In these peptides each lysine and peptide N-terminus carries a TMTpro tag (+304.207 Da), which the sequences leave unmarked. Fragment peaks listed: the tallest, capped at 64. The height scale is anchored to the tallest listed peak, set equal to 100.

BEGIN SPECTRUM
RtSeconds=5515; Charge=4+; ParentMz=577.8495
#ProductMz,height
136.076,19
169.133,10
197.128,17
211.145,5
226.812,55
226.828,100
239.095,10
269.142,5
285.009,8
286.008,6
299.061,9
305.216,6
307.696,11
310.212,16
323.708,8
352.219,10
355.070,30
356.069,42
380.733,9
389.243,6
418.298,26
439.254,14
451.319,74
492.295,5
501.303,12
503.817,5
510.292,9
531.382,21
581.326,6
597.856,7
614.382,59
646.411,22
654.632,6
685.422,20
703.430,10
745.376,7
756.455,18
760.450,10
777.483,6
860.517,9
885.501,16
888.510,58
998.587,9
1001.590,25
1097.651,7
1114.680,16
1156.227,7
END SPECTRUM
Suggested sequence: LLDGGQLIPVLEAAYK
Match confidence: 0.99
Chemical formula: C95[13C]14H180N20[15N]4O29 | Monoisotopic mass: 2307.3699 Da | Share of listed intensity explained: 60% | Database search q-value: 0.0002 | Source protein: Thiol:disulfide interchange protein dsbA (dsbA, Q6MLA8) | Species: Bdellovibrio bacteriovorus | Neutral mass: 2307.369 Da | Stretches of unproven order: none
Peaks accounted for:
451.319 y1
614.382 y2
888.510 b6
418.298 b1
1001.590 b7
646.411 b3
531.382 b2
685.422 y3
136.076 Y immonium
756.455 y4
197.128 int. PV
885.501 y5
310.212 int. IPV
1114.680 b8
439.254 int. PVLE
307.696 y2++
169.133 int. PV-CO
703.430 b4
760.450 b5
998.587 y6
510.292 int. PVLEA
860.517 a6
1097.651 y7
597.856 y8++
581.326 int. PVLEAA
305.216 cleaved tag
211.145 int. IP

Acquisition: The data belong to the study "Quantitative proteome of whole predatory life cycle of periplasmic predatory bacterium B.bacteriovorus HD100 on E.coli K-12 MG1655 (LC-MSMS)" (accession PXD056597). Species: Bdellovibrio bacteriovorus HD100. Recorded for this sample: strain: HD100 and K-12 MG1655; material: cell pellet; genotype: wild type; medium: Ca/HEPES buffer. For digestion, trypsin was used. Source instrument: Orbitrap Fusion Lumos.